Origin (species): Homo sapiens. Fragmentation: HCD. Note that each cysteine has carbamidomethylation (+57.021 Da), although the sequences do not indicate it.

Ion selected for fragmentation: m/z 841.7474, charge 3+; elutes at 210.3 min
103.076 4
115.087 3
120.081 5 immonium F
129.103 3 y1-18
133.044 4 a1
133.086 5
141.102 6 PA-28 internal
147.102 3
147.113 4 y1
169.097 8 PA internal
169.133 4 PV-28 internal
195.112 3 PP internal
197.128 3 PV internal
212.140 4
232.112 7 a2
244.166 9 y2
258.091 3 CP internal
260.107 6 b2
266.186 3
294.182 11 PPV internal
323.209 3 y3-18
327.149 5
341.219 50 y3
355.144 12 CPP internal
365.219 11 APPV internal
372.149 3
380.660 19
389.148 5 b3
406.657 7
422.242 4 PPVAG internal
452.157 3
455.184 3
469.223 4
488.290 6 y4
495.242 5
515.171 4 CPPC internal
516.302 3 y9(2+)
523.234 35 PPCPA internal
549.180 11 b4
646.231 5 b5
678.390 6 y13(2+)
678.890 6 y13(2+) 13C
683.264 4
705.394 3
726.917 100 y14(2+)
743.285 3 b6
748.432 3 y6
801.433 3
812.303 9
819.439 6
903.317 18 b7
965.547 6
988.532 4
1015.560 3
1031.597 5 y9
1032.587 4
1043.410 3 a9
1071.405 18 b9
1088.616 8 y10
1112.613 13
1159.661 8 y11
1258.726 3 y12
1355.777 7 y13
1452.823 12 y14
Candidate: CVECPPCPAPPVAGPSVFLFPPK, probability 0.99
Monoisotopic mass: 2522.2160 Da
Mass error: +1.7 ppm
Intensity explained: 77%
Taxon: Homo sapiens
Neutral mass: 2522.220 Da
Order not fixed by the main ion series: C1-V2, P8-A9, P15-V17, F18-L19